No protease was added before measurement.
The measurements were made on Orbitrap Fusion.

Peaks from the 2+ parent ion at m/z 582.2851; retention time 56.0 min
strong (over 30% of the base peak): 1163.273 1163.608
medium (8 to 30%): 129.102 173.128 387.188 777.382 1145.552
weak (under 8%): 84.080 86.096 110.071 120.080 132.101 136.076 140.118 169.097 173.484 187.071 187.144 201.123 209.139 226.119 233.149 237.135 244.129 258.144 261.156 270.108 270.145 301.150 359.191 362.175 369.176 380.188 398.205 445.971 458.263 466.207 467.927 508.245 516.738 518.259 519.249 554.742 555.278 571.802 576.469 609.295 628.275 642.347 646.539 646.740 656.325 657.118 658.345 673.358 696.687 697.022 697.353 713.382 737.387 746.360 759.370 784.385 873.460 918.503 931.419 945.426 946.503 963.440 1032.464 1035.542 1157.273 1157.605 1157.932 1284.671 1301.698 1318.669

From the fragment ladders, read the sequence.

Precursor neutral mass is 1162.556 Da (m/z 582.2851, charge state 2+).

Reading from the C-terminal end, the y series starts at water plus a proton (19.018):
y1 132.101: +113.083 = L/I
y2 233.149: +101.048 = T
y3 380.188: +147.039 = M(+15.99)
y4 508.245: +128.057 = Q
y5 609.295: +101.050 = T
y7 777.382: +168.087 = maybe A + P; order not shown
y9 963.440: +186.058 = maybe A + D, or E + G; order not shown
End of the y ladder to MH+: 200.12 = maybe L/I + S, or T + V; order not shown

b ladder, starting at 1.007 for a proton, read from the N-terminus:
b2 201.123: +200.116 = maybe L/I + S, or T + V; order not shown
b3 258.144: +57.021 = G
b4 387.188: +129.044 = E
b6 555.278: +168.090 = maybe A + P; order not shown
b7 656.325: +101.047 = T
b8 784.385: +128.060 = Q
b9 931.419: +147.034 = M(+15.99)
b10 1032.464: +101.045 = T
Taking water and the last b ion from MH+ leaves 113.09 = L/I

These singly charged ions give only part of the sequence: (200.116 Da)GE(168.090 Da)TQM(+15.99)TL. L = Leu or Ile.

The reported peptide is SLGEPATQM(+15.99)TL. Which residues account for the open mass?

200.116: SL, 200.116 by calculation
168.090: PA, 168.090 by calculation
Peptide mass: 1162.554 Da (calculated).

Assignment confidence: almost certain
Identified fragments: imm. L/I 86.096 | y1 132.101 | a2 173.128 | b2 201.123 | y2 233.149 | b3 258.144 | internal PAT 270.145 | internal ATQ 301.150 | a4 359.191 | y3-18 362.175 | b4-18 369.176 | y3 380.188 | b4 387.188 | internal PATQ 398.205 | y4 508.245 | b6 555.278 | y5 609.295 | b7 656.325 | y7-64 713.382 | y7-18 759.370 | y7 777.382 | b8 784.385 | b9 931.419 | y9-18 945.426 | y9 963.440 | b10 1032.464